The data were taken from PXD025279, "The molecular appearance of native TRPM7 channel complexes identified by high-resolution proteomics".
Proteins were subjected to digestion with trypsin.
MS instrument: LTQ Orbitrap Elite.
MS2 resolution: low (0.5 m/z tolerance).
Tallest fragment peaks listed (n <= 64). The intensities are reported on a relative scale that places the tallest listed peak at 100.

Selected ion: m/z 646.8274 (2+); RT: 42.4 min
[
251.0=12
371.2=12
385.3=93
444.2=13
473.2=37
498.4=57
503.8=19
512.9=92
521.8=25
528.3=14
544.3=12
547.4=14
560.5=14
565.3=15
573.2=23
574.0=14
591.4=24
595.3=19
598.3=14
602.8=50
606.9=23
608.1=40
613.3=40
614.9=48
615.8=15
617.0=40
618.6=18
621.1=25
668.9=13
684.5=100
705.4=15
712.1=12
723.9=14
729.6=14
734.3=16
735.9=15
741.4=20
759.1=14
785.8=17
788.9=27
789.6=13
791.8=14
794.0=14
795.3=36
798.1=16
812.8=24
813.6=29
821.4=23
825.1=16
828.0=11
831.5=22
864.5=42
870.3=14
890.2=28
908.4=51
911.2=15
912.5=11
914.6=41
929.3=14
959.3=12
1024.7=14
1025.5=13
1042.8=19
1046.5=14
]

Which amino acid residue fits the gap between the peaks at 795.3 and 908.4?
That is a gap of 113.1, so it matches leucine or isoleucine (L/I) (residue mass 113.1).

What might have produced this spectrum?
* SYQTEADLPIR [99%]

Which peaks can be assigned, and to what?
mz,ion
385.3,y3
498.4,y4
613.3,y5
684.5,y6
813.6,y7
914.6,y8
521.8,y9++
251.0,b2
795.3,b7
908.4,b8
591.4,b5-H2O

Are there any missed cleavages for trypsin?
Count: 0.

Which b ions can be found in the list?
b2, b7 and b8.

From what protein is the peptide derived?
Zinc finger protein 638 (Zfp638, A0ABK0LYF2, Rattus norvegicus), residues 466 to 476; number of other genes with the same peptide: 1.

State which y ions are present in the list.
y3, y4, y5, y6, y7, y8 and y9.